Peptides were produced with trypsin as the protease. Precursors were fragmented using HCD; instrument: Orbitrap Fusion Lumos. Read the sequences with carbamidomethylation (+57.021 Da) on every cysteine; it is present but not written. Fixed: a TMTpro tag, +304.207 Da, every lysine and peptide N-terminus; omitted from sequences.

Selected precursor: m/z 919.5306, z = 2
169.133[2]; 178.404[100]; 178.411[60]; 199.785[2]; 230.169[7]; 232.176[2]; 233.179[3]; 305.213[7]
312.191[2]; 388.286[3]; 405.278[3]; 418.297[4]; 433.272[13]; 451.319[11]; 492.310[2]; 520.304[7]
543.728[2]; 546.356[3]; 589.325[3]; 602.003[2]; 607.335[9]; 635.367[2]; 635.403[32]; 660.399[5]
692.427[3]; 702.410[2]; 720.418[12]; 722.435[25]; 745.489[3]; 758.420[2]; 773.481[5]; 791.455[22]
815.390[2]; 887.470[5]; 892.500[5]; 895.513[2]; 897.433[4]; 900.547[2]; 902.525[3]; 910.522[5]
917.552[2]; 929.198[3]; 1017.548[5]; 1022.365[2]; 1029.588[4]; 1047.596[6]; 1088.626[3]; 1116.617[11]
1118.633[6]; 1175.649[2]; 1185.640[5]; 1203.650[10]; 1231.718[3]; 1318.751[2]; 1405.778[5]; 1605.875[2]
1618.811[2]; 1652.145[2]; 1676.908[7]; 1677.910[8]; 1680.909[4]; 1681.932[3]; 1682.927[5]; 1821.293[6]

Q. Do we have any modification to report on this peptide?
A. No, there is none to report.

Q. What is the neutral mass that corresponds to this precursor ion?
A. 1837.047 Da, calculated as (m/z − 1.00728) × 2.

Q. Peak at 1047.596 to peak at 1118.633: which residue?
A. A residue mass of 71.037, that of alanine (A), matches the observed gap of 71.037.

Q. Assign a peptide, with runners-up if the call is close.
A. QSSLAEPVSPSK [secure, 99%]

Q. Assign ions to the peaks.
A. 451.32 -> y1 +K, 635.40 -> y3 +PS, 722.44 -> y4 +S, 1047.60 -> y7 +EPV, 1118.63 -> y8 +A, 1231.72 -> y9 +L, 1318.75 -> y10 +S, 1405.78 -> y11 +S, 433.27 -> b1 +Q, 520.30 -> b2 +S, 607.34 -> b3 +S, 720.42 -> b4 +L, 791.46 -> b5 +A, 1017.55 -> b7 +EP, 1116.62 -> b8 +V, 1203.65 -> b9 +S, 900.55 -> y6-H2O, 1029.59 -> y7-H2O, 589.33 -> b3-H2O, 702.41 -> b4-H2O, 1185.64 -> b9-H2O, 405.28 -> a1, 492.31 -> a2, 692.43 -> a4, 1088.63 -> a8, 1175.65 -> a9, 910.52 -> precursor-H2O++, 305.21 -> tag ion